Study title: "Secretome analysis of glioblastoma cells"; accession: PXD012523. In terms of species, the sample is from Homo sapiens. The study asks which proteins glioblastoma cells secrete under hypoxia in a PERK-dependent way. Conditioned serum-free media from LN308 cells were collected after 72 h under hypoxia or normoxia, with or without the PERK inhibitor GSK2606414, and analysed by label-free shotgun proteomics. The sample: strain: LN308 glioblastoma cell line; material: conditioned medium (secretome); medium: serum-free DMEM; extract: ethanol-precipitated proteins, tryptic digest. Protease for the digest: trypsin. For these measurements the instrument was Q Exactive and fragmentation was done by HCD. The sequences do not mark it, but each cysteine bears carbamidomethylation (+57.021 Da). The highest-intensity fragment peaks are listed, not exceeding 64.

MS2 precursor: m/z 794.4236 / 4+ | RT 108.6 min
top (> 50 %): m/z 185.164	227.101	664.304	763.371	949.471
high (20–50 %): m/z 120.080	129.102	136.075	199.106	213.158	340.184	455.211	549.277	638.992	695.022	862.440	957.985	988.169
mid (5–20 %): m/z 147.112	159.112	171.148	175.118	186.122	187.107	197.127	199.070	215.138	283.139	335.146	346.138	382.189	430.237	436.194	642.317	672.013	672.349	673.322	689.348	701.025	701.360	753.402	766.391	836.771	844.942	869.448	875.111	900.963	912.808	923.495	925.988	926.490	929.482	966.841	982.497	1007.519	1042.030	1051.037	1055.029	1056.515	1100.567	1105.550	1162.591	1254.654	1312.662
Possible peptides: {"VIPELN[+0.9840]GKLTGM[+15.9949]AFRVPTANVSVVDLTCR": 0.70, "VIPELN[+0.9840]GKLTGMAFRVP[+15.9949]TANVSVVDLTCR": 0.10, "VIPELNGKLTGM[+15.9949]AFRVPTANVSVVDLTCR picked at isotope +1": 0.10}
Protein: Glyceraldehyde-3-phosphate dehydrogenase (GAPDH, P04406); Precursor neutral mass: 3173.665 Da
Fragment ions (best match): y1+ 175.118, y2+ 335.146, y3+ 436.194, y4+ 549.277, y5+ 664.304, y6+ 763.371, y6++ 382.189, y7+ 862.440, y8+ 949.471, y10+ 1162.591, y19++ 1055.029, y20++ 1105.550, y23++ 1254.654, y23+++ 836.771, y24+++ 875.111, y25+++ 912.808, y27+++ 988.169, b2+ 213.158, a2+ 185.164, int VS-CO 159.112, int GK 186.122, int VS 187.107, int VP 197.127, int PT 199.106, int LT 215.138, int PE 227.101, int IPE 340.184, int PELN[+0.9840] 455.211, imm(F) 120.080